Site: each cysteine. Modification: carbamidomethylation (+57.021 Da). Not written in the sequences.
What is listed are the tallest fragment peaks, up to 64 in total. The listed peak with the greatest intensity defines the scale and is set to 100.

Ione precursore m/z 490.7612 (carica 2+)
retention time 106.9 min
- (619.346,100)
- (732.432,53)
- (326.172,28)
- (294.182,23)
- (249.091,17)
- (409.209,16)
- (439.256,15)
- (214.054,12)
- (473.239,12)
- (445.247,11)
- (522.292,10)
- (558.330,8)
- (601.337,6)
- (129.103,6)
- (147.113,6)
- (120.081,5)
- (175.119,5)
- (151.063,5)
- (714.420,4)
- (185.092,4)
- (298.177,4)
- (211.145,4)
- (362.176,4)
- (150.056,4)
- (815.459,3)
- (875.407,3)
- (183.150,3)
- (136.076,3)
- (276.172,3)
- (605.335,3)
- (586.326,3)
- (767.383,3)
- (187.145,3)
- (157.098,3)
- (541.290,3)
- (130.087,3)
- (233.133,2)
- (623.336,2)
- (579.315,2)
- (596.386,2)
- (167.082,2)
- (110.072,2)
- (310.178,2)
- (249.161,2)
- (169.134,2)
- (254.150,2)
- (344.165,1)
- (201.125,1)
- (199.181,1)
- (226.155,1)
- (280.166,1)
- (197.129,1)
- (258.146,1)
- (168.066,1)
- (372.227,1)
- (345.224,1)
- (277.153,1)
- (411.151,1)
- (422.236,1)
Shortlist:
- TM[Oxidation]LPLDFK (confidence 99%)
Elemental formula: C45H73N9O13S
Mass error: +3.0 ppm
Matched intensity: 76%
Backbone bonds with an ion: 6 of 7
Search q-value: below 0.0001
Source protein: 40S ribosomal protein S7 (BN1205_092410, B9PNL1)
Location: 102-109
Protein's organism: Toxoplasma gondii
Neutral mass: 979.508 Da
Residues the ladder does not order: T1-M2
Marked peaks:
* 147.113 = y1
* 294.182 = y2
* 409.209 = y3
* 522.292 = y4
* 619.346 = y5
* 310.178 = y5++
* 732.432 = y6
* 249.091 = b2
* 362.176 = b3
* 129.103 = y1-H2O
* 130.087 = y1-NH3
* 276.172 = y2-H2O
* 277.153 = y2-NH3
* 601.337 = y5-H2O
* 714.420 = y6-H2O
* 185.092 = b2-CH4SO
* 298.177 = b3-CH4SO
* 344.165 = b3-H2O
* 183.150 = int LP-CO
* 211.145 = int LP
* 326.172 = int PLD
* 439.256 = int LPLD
* 473.239 = int PLDF
* 120.081 = immonium F

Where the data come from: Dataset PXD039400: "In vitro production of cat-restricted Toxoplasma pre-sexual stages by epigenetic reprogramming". Species in the dataset: Homo sapiens and Toxoplasma gondii RH. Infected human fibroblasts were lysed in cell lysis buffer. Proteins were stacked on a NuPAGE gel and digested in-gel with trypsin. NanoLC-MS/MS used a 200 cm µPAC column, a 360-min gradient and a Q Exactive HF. The proteins were cleaved with trypsin. Acquired on Q Exactive HF.